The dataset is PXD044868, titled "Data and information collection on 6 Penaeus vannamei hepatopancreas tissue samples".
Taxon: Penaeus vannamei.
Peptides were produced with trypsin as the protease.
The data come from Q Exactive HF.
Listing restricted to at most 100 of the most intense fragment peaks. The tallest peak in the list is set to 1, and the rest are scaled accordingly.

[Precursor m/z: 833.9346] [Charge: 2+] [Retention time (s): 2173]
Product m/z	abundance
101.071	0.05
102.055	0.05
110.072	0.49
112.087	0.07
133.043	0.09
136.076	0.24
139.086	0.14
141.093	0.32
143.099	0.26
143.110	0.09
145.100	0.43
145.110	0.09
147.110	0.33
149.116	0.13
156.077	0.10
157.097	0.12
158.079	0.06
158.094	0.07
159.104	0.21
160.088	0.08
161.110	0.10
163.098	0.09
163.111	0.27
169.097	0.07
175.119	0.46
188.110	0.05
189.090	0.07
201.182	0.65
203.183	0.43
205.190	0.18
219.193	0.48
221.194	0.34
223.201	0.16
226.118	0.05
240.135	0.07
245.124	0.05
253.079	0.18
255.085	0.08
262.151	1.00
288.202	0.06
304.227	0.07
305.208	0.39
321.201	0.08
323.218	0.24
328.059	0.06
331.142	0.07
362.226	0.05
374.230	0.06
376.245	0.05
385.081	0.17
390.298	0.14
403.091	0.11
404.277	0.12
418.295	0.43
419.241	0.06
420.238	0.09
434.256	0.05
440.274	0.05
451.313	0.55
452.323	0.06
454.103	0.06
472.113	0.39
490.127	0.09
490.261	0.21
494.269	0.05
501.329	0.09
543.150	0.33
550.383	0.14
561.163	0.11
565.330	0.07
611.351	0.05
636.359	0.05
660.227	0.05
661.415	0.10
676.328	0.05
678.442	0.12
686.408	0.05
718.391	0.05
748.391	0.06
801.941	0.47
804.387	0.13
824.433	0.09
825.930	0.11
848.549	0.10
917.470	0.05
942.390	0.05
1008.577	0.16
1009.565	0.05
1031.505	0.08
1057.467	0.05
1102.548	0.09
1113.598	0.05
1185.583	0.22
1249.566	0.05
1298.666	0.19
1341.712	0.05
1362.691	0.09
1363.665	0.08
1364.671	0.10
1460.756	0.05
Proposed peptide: [iTRAQ8plex]-IM[Oxidation]ANLGAADIDSR
Confidence in the match: 0.99
Next best: none
Monoisotopic mass: 1665.8663 Da
Mass error: -7.0 ppm
Matched intensity: 24%
Backbone bonds with an ion: 9 of 12
Source protein: Splicing factor 3B subunit 1 (C7M84_005066, A0A423TIU1)
Taxon: Penaeus vannamei
Precursor neutral mass: 1665.855 Da
Order taken from the database: G6-A7, A8-D9, I10-D11
Marked peaks: 262.151 -> y2, 801.941 -> prec-CH4SO^2, 175.119 -> y1, 418.295 -> b1, 1185.583 -> y12-CH4SO, 490.261 -> y4, 390.298 -> a1, 804.387 -> y8, 1102.548 -> y11, 1031.505 -> y10, 158.094 -> y1-NH3, 112.087 -> immonium R-NH3, 565.330 -> b2, 917.470 -> y9, 245.124 -> y2-NH3, 1249.566 -> y12, 676.328 -> y6, 636.359 -> b3